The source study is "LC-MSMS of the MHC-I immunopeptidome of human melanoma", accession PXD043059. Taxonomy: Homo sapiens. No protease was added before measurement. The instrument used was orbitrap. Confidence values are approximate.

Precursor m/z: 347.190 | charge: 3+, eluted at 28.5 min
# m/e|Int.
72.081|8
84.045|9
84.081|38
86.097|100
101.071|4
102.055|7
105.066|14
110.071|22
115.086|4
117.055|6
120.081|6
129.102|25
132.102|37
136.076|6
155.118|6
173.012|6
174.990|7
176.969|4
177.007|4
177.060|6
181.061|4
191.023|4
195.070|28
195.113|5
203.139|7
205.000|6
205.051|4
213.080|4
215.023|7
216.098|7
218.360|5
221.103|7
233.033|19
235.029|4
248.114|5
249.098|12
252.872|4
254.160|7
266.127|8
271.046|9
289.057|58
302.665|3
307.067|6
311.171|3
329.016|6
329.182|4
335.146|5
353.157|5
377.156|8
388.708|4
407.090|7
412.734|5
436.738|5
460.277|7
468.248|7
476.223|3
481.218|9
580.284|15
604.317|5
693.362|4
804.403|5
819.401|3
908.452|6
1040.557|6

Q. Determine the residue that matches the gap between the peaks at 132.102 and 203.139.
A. Gap 71.037: alanine (A), residue mass 71.037.

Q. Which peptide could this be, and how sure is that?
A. SQHQVKEAL
Confidence: confident, 99%

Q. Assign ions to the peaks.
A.
132.10  y1
203.14  y2
460.28  y4
412.73  y7²⁺
216.10  b2
353.16  b3
481.22  b4
580.28  b5
908.45  b8
468.25  y8-NH3²⁺
335.15  b3-H2O
819.40  b7-H2O
311.17  int(KEA-H2O)
329.18  int(KEA)
72.08  imm V
84.05  imm E-H2O
84.08  imm K-NH3
86.10  imm L/I
101.07  imm Q
102.06  imm E
110.07  imm H

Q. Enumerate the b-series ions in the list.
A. b2, b3, b4, b5 and b8.

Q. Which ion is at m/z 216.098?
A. The peak at m/z 216.098 is the ion b2, which here means the first 2 residues (SQ), charge 1+.

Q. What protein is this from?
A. Probable ATP-dependent RNA helicase DDX20 (DDX20, Q9UHI6), residues 560 to 568.

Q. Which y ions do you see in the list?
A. y1, y2, y4 and y7.